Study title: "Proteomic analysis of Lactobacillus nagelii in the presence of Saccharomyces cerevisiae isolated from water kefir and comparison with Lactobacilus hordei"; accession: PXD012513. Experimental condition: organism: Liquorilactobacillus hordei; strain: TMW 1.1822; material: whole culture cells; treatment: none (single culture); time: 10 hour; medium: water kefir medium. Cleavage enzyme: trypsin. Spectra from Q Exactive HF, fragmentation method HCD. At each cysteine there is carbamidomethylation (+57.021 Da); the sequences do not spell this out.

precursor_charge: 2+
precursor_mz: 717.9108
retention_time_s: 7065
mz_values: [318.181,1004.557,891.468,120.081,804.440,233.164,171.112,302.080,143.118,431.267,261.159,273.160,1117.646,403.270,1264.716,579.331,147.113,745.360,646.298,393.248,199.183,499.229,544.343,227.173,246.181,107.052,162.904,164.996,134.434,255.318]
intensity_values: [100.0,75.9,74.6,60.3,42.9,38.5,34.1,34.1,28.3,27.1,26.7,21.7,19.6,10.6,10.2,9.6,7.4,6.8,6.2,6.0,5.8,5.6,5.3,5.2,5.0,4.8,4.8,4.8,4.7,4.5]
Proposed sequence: AVFIISPQWFVK (99%)
Modified residues: none; Mass error: -0.0 ppm; Explained intensity: 86%; Cleavages seen: 9 of 11; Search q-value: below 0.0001; Observed mass: 1433.807 Da; Stretches of unproven order: A1-V2, P7-Q8
Assignments:
| m/z | ion |
|---|---|
| 147.11 | y1 |
| 246.18 | y2 |
| 393.25 | y3 |
| 579.33 | y4 |
| 804.44 | y6 |
| 891.47 | y7 |
| 1004.56 | y8 |
| 1117.65 | y9 |
| 1264.72 | y10 |
| 171.11 | b2 |
| 318.18 | b3 |
| 431.27 | b4 |
| 544.34 | b5 |
| 143.12 | a2 |
| 403.27 | a4 |
| 227.17 | II internal |
| 233.16 | FI-CO internal |
| 261.16 | FI internal |
| 499.23 | SPQW internal |
| 120.08 | Imm-F |